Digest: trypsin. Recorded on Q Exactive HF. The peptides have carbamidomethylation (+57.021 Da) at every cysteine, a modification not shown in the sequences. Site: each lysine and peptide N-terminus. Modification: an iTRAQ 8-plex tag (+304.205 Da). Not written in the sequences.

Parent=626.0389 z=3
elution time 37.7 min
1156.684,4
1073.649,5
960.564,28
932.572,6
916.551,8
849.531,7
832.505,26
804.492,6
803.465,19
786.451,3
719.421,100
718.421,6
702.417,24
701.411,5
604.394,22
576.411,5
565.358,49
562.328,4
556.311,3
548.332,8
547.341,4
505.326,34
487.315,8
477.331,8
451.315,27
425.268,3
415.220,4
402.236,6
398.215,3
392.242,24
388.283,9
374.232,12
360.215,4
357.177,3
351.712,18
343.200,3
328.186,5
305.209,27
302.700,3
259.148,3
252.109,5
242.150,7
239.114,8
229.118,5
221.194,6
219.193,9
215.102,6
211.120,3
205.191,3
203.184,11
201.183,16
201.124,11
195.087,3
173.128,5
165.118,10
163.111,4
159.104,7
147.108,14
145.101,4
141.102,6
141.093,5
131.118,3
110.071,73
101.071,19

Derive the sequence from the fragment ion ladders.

The 3+ precursor ion, m/z 626.0389, has neutral mass 1875.095 Da.

The y ions, taken from the C-terminus, build up from water plus a proton (19.018):
y1 451.315: +432.297 = K(+304.21)
y2 565.358: +114.043 = N
y3 702.417: +137.059 = H
y4 803.465: +101.048 = T
y5 916.551: +113.086 = L/I
Remainder from the last y ion to MH+: 959.55 = a gap that this step does not resolve

b series, read from the N-terminus, beginning at a proton (1.007):
b1 392.242: +391.235 = S with the terminal +304.21
b2 505.326: +113.084 = L/I
b3 604.394: +99.068 = V
b4 719.421: +115.027 = D
b5 832.505: +113.084 = L/I
b6 960.564: +128.059 = Q
b7 1073.649: +113.085 = L/I

SLVDLQLTHNK, calculated mass 1875.104 Da, is the peptide that was matched. Telling L from I takes more than these masses.

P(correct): 99%
Annotated peaks:
* 451.32 = y1
* 565.36 = y2
* 702.42 = y3
* 351.71 = y3²⁺
* 803.47 = y4
* 402.24 = y4²⁺
* 916.55 = y5
* 392.24 = b1
* 505.33 = b2
* 604.39 = b3
* 719.42 = b4
* 832.51 = b5
* 960.56 = b6
* 1073.65 = b7
* 548.33 = y2-NH3
* 343.20 = y3-NH3²⁺
* 487.32 = b2-H2O
* 701.41 = b4-H2O
* 1156.68 = b8-H2O
* 477.33 = a2
* 932.57 = a6
* 201.12 = internal DL-CO
* 211.12 = internal TH-CO
* 215.10 = internal VD
* 229.12 = internal DL
* 239.11 = internal TH
* 242.15 = internal LQ
* 252.11 = internal HN
* 328.19 = internal LVD
* 357.18 = internal DLQ
* 101.07 = imm(Q)
* 110.07 = imm(H)
* 305.21 = whole tag